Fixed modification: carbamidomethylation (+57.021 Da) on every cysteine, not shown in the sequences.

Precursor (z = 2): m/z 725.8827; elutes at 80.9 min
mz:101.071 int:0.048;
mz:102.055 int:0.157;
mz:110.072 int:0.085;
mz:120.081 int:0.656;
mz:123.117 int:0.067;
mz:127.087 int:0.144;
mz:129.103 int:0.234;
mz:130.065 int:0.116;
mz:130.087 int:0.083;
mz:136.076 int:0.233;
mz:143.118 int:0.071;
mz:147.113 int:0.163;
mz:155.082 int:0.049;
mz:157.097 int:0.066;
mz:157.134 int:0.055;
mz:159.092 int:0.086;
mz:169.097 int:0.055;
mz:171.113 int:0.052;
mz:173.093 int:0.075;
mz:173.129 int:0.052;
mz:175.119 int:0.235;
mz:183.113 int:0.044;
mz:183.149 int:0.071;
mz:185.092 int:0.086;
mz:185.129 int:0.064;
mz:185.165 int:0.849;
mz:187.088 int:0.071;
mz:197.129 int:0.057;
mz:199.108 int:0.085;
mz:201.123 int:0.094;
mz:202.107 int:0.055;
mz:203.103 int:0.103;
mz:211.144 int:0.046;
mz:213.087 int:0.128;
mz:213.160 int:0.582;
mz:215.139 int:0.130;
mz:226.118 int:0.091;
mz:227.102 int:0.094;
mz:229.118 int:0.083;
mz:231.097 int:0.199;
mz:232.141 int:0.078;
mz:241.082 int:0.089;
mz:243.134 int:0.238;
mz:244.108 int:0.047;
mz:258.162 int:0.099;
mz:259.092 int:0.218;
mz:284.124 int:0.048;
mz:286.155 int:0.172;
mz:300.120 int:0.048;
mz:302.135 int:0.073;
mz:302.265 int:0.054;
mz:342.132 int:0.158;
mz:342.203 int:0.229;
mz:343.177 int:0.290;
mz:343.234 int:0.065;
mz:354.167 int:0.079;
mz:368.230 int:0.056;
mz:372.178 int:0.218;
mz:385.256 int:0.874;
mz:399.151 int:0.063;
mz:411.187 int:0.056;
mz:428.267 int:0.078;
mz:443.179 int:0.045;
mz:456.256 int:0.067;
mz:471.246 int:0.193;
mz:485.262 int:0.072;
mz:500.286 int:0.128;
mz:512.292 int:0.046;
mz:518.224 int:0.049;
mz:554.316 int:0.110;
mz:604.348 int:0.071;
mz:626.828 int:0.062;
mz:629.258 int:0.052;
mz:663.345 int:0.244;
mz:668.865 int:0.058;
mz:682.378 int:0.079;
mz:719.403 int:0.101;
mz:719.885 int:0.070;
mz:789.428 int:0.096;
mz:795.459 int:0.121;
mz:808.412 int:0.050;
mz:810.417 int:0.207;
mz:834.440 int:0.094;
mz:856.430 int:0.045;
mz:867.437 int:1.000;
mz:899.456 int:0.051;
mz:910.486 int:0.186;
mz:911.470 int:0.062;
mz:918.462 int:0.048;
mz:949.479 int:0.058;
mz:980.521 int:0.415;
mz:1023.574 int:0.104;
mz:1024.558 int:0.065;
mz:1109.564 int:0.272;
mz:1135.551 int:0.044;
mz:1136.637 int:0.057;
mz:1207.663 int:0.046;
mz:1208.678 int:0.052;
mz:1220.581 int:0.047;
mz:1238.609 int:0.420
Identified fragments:
y1	175.119
y3	385.256
y4	500.286
y5	663.345
y6	810.417
y7	867.437
y8	980.521
y9	1109.564
y10	1238.609
b2	213.160
b3	342.203
b4	471.246
y3-NH3	368.230
a2	185.165
int LG-CO	143.118
int LG	171.113
int PI-CO	183.149
int DP-CO	185.092
int PI	211.144
int DP	213.087
int LE-CO	215.139
int EE-CO	231.097
int EE-H2O	241.082
int LE	243.134
int EE	259.092
int LEE-H2O	354.167
int LEE	372.178
int LEEL	485.262
immonium E	102.055
immonium F	120.081
immonium Y	136.076
Possible peptides: {"VLEELGFYDPIR": "99%"}
Formula: C68H103N15O20 | Calculated mass: 1449.7504 Da | Matched intensity: 60% | Protein: Small ribosomal subunit protein bS16c (rps16, D1J702) | Location: 32-43 | Species: Ectocarpus siliculosus | Order taken from the database: V1-L2, P10-I11

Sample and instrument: The analysed material came from Ectocarpus siliculosus. Recorded for this sample: strain: Ec32; material: histones from isolated nuclei; extract: acid-extracted histones, SDS-PAGE gel band, protease digest. Peptides were produced with trypsin as the protease. MS2 spectra: HCD, acquired on Q Exactive HF-X.